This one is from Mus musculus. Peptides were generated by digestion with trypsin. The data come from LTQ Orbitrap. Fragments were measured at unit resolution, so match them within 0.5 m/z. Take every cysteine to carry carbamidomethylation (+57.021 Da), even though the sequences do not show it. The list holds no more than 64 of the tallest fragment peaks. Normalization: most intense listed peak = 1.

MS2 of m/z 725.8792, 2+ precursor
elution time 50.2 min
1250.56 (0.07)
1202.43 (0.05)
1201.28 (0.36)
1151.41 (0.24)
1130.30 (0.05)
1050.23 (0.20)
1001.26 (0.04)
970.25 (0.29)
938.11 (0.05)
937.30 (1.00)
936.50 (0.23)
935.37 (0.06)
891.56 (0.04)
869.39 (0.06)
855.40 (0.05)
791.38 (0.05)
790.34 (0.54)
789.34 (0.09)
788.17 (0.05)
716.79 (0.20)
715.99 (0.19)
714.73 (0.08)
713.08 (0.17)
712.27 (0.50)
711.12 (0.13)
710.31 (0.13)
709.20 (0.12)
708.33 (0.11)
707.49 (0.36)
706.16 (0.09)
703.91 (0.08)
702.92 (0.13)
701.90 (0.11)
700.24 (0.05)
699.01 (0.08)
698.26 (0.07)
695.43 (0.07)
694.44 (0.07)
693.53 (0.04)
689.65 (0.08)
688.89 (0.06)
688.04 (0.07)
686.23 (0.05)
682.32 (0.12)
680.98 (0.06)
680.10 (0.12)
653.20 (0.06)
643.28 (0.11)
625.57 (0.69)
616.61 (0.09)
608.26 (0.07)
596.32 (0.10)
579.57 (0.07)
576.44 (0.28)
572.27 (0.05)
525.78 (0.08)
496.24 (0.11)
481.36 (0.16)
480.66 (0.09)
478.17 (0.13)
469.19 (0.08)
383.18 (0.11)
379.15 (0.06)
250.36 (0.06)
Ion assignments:
481.36	y4+
596.32	y5+ +D
790.34	y7+ +GH
937.30	y8+ +F
469.19	y8++
1050.23	y9+ +I
525.78	y9++
1151.41	y10+ +T
576.44	y10++
1250.56	y11+ +V
625.57	y11++
855.40	b8+
970.25	b9+ +D
1130.30	b10+ +C
1201.28	b11+ +A
383.18	b4-H2O+
496.24	b5-H2O+
643.28	b6-H2O+
716.79	parent-H2O++
791.38	y7+ 13C
938.11	y8+ 13C
1202.43	b11+ 13C
Suggested sequence: TVVTIFGHDCAPK(+6)
ID confidence: 99%
Chemical formula: C58[13C]6H101N17O19S
Calculated monoisotopic mass: 1449.7382 Da
Mass error: +3.9 ppm
Matched intensity: 52%
Cleavages seen: 9 of 12
Protein match: SH3 domain-binding protein 4 (Sh3bp4, Q921I6)
Precursor neutral mass: 1449.744 Da